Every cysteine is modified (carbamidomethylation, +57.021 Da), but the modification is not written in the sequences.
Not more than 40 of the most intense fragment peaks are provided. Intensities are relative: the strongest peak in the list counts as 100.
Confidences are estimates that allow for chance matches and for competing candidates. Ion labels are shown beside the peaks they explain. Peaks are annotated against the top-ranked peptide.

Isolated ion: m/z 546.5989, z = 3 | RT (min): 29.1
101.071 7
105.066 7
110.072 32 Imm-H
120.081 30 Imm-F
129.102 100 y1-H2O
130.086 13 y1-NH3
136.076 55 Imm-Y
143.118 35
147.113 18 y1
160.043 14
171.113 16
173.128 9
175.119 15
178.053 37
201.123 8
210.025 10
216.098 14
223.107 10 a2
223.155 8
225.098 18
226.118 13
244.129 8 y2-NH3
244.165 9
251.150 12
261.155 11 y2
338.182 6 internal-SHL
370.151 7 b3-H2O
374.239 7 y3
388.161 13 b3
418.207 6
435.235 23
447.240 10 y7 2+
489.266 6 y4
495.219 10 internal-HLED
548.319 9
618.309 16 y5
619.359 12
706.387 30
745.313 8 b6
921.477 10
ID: YSHLEDFKEDLNK
Confidence: 99%
Runners-up: -
Modifications: none
Calculated monoisotopic mass: 1636.7733 Da
Precursor mass error: +1.0 ppm
Cleavages seen: 7 of 12
Observed mass: 1636.775 Da

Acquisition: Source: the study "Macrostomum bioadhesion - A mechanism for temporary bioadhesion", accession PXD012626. Source species: Macrostomum lignano. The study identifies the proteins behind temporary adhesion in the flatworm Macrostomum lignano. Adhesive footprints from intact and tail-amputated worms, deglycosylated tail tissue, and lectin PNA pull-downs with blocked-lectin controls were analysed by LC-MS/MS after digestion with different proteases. Sample details: strain: DV1; material: adhesive footprints. The protein sample was treated with trypsin for digestion. Mass spectrometer Q Exactive, fragmentation HCD.